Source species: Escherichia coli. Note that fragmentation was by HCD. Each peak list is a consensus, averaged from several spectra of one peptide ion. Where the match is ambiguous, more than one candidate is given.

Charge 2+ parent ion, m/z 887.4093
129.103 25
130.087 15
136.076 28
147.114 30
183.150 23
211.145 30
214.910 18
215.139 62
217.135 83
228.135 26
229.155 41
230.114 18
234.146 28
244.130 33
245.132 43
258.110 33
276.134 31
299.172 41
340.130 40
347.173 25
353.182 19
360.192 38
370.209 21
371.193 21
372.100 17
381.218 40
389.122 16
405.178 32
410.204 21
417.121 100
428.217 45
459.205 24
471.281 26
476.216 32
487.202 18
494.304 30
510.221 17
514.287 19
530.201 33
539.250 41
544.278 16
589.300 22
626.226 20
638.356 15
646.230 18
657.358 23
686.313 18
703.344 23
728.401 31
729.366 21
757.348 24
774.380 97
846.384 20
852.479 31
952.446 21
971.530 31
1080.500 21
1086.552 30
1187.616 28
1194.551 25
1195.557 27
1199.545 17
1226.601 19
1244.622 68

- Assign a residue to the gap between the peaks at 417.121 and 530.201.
  That is a gap of 113.080, so it matches leucine or isoleucine (L/I) (residue mass 113.084).

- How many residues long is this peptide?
  Length: 17 residues.

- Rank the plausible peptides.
  (fo)-C(cam)GGNLGTDGSVAYLFSK
How sure: 0.99

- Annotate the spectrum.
  129.10 is y1-H2O, 130.09 is y1-NH3, 136.08 is Imm-Y, 147.11 is y1, 234.15 is y2, 244.13 is internal-GSV, 381.22 is y3, 389.12 is a4, 417.12 is b4, 494.30 is y4, 530.20 is b5, 657.36 is y5, 728.40 is y6, 971.53 is y9, 1086.55 is y10, 1187.62 is y11, 1226.60 is y12-H2O, 1244.62 is y12

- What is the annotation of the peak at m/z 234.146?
  The annotation at m/z 234.146 is y2, which stands for the last 2 residues (SK), charge 1+.

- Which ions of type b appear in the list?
  b4 and b5.

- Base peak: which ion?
  The signal at m/z 417.121 corresponds to b4, namely the first 4 residues (CGGN), charge 1+.

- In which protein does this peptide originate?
  Probable transcriptional regulatory protein YebC (yebC, P0A8A0), residues 120 to 136.